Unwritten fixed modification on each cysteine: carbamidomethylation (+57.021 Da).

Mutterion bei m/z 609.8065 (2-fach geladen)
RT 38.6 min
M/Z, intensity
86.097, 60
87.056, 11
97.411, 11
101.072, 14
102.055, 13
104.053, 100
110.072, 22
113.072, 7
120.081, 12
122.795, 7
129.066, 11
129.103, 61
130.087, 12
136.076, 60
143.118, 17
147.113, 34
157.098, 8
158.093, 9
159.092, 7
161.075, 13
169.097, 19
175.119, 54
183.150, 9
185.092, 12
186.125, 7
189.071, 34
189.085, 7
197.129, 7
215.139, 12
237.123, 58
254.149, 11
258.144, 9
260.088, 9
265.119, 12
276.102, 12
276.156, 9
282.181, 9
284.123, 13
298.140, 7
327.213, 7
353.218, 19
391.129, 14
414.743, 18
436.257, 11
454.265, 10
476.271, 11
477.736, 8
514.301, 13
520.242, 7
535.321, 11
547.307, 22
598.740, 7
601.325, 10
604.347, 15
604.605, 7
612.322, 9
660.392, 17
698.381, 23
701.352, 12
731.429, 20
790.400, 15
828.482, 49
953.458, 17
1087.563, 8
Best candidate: MGSDPALATVEK
Certainty: 99%
Formula: C51H87N13O19S | Error: +1.9 ppm | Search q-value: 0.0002 | Neutral mass: 1217.598 Da
Peak annotations: 147.11 -> y1 | 276.16 -> y2 | 476.27 -> y4 | 547.31 -> y5 | 660.39 -> y6 | 731.43 -> y7 | 828.48 -> y8 | 414.74 -> y8^2+ | 1087.56 -> y11 | 189.07 -> b2 | 276.10 -> b3 | 391.13 -> b4 | 129.10 -> y1-H2O | 130.09 -> y1-NH3 | 258.14 -> y2-H2O | 161.08 -> a2 | 260.09 -> internal GSD | 282.18 -> internal PAL | 284.12 -> internal DPA | 353.22 -> internal PALA | 454.27 -> internal PALAT | 86.10 -> L/I immonium | 102.06 -> E immonium | 104.05 -> M immonium

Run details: Digestion was done with trypsin. Instrument: Q Exactive (fragmentation by HCD).